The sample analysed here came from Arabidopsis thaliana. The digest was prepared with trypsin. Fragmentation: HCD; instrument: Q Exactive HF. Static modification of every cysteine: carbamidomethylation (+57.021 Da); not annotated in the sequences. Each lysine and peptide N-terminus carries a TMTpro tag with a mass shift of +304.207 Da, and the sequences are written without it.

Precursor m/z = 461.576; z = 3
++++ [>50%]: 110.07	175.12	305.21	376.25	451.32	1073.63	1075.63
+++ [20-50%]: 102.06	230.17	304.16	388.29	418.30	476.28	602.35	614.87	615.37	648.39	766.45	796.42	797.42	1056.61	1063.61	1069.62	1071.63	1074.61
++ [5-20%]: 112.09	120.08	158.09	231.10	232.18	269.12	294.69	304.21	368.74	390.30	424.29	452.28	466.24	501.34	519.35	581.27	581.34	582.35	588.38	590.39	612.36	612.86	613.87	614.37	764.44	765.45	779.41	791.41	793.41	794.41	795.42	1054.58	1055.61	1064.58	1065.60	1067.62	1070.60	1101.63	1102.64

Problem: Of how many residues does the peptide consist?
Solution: Residue count: 8.

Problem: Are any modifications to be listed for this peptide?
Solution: Modifications to report: none.

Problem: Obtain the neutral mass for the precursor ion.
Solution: The calculation (m/z − 1.00728) × 3 returns 1381.706 Da.

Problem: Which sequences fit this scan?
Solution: FVNHDQYR
Probability correct: 98%

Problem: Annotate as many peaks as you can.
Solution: y1 175.12, y3 466.24, y4 581.27, b1 452.28, y1-NH3 158.09, a1 424.29, Imm-H 110.07, Imm-R-NH3 112.09, Imm-F 120.08, whole tag 305.21

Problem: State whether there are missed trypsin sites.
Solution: No, none.

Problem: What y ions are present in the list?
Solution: y1, y3 and y4.

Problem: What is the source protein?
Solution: Cytochrome P450 86A2 (CYP86A2, O23066), residues 441 to 448; number of other genes with the same peptide: 1.